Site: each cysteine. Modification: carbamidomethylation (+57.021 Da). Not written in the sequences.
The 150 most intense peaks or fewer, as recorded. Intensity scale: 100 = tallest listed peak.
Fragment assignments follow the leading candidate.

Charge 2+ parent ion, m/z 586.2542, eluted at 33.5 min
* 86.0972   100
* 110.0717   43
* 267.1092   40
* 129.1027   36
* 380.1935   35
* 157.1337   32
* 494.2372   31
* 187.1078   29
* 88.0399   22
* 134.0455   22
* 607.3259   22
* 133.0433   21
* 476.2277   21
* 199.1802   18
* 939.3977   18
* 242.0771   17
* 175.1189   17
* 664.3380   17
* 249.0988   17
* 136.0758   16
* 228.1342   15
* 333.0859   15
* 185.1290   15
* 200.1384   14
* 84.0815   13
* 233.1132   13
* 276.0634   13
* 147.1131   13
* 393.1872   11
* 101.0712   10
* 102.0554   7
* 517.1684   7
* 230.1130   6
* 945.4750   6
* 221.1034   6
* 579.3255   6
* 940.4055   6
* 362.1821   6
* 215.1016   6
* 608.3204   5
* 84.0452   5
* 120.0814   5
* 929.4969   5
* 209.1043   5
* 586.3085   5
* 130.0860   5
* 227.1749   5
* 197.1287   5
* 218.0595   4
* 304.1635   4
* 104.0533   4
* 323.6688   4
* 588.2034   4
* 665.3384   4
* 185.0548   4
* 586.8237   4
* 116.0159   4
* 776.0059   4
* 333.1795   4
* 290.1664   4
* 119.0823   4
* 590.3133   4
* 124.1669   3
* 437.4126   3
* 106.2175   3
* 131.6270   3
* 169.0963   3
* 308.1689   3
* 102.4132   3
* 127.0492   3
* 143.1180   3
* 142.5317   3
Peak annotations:
86.0972	immonium L/I
110.0717	immonium H
267.1092	b2
380.1935	b3
494.2372	b4
88.0399	immonium D
134.0455	y1
607.3259	b5
133.0433	immonium C(cam)
476.2277	b4-H2O
939.3977	b8
664.3380	b6
249.0988	b2-H2O
228.1342	int(IN)
333.0859	int(GCD)
200.1384	int(IN-CO)
233.1132	y2
276.0634	int(CD)
102.0554	a1
579.3255	a5
940.4055	b8 13C
362.1821	b3-H2O
215.1016	y2-H2O
84.0452	immonium E-H2O
218.0595	int(GC)
304.1635	b5^2
323.6688	b6-H2O^2
665.3384	b6 13C
Assignment: EHINLGCDVD
Probability correct: 99%
Other contenders: none close
Monoisotopic mass: 1170.4975 Da
Precursor mass error: -3.1 ppm
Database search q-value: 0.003
Protein match: Non-selective voltage-gated ion channel VDAC1 (VDAC2, A0ABI8A0Q6)
Observed mass: 1170.494 Da

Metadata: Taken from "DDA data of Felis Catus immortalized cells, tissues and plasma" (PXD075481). The sample was obtained from Felis catus. Experimental condition: material: brain tissue; health: healthy. The proteins were cleaved with trypsin. Fragmentation was carried out by HCD, with Q Exactive HF as the instrument.